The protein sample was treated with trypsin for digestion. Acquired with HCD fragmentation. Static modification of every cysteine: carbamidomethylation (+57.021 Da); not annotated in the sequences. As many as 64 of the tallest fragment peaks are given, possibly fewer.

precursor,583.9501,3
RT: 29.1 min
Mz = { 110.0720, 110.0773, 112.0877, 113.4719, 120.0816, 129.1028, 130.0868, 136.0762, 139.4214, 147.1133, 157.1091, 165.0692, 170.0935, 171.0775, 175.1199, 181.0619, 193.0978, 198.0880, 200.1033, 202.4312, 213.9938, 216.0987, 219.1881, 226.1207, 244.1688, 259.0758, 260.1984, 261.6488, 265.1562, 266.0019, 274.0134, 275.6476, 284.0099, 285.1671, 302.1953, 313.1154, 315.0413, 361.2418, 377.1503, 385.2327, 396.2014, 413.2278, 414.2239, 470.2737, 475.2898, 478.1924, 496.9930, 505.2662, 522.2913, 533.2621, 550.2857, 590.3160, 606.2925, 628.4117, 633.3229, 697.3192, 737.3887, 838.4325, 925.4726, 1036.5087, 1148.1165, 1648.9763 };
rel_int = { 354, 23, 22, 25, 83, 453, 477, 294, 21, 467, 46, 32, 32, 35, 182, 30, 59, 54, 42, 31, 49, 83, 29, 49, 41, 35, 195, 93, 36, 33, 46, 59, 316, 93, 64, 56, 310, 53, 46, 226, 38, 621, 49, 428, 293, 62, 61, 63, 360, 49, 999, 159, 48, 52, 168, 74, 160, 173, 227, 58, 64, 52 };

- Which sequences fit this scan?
  RQQHM[Oxidation]QSTFDNTIK (firm, 99%)

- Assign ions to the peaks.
  b4 = 550.2857 | b3 = 413.2278 | y1-NH3 = 130.0868 | y1 = 147.1133 | y1-H2O = 129.1028 | a4 = 522.2913 | Imm-H = 110.0720 | y4 = 475.2898 | y8 = 925.4726 | a3 = 385.2327 | y2 = 260.1984 | y7 = 838.4325 | b5-CH4SO = 633.3229 | y6 = 737.3887 | y5 = 590.3160 | b2 = 285.1671 | Imm-F = 120.0816 | internal QS = 216.0987 | b5 = 697.3192 | internal TFDN = 478.1924 | b4++ = 275.6476 | y9-NH3 = 1036.5087 | internal QS-H2O = 198.0880 | y3 = 361.2418 | b4-NH3 = 533.2621 | b3-NH3 = 396.2014 | Imm-R-NH3 = 112.0877

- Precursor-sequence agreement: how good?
  Computed m/z 583.9494, giving +1.2 ppm error.

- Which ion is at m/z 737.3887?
  m/z 737.3887, ion y6, the last 6 residues (FDNTIK), charge 1+.